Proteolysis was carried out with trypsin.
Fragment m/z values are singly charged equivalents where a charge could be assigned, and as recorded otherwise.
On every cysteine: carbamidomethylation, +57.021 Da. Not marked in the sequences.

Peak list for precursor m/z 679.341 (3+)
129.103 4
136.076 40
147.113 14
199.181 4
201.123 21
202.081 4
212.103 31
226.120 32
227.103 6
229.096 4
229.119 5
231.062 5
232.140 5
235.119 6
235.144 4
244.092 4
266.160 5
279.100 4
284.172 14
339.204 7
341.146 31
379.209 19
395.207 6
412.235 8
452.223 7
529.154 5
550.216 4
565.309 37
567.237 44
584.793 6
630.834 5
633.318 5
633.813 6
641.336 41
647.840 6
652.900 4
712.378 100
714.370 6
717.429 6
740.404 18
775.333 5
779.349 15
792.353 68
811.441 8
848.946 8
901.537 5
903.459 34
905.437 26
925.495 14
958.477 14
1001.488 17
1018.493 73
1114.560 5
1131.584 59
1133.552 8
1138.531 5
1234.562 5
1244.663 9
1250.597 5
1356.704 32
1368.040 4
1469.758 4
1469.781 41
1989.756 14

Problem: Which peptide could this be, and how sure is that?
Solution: {"PNEPEPQILDYVTQQHK": 0.99}

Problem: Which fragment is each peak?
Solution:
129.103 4 y1-H2O
136.076 40 immonium Y
147.113 14 y1
199.181 4 ?
201.123 21 int VT
202.081 4 ?
212.103 31 b2
226.120 32 int PQ
227.103 6 int EP
229.096 4 ?
229.119 5 int LD
231.062 5 ?
232.140 5 ?
235.119 6 ?
235.144 4 ?
244.092 4 int NE
266.160 5 y2-H2O
279.100 4 int DY
284.172 14 y2
339.204 7 int PQI
341.146 31 b3
379.209 19 ?
395.207 6 y3-NH3
412.235 8 y3
452.223 7 ?
529.154 5 ?
550.216 4 b5-NH3
565.309 37 ?
567.237 44 b5
584.793 6 ?
630.834 5 ?
633.318 5 ?
633.813 6 ?
641.336 41 y5
647.840 6 ?
652.900 4 ?
712.378 100 ?
714.370 6 ?
717.429 6 ?
740.404 18 y6
775.333 5 b7-NH3
779.349 15 ?
792.353 68 b7
811.441 8 ?
848.946 8 ?
901.537 5 ?
903.459 34 y7
905.437 26 b8
925.495 14 ?
958.477 14 ?
1001.488 17 b9-NH3
1018.493 73 y8
1114.560 5 y9-NH3
1131.584 59 y9
1133.552 8 b10
1138.531 5 ?
1234.562 5 ?
1244.663 9 y10
1250.597 5 ?
1356.704 32 ?
1368.040 4 ?
1469.758 4 ?
1469.781 41 y12
1989.756 14 ?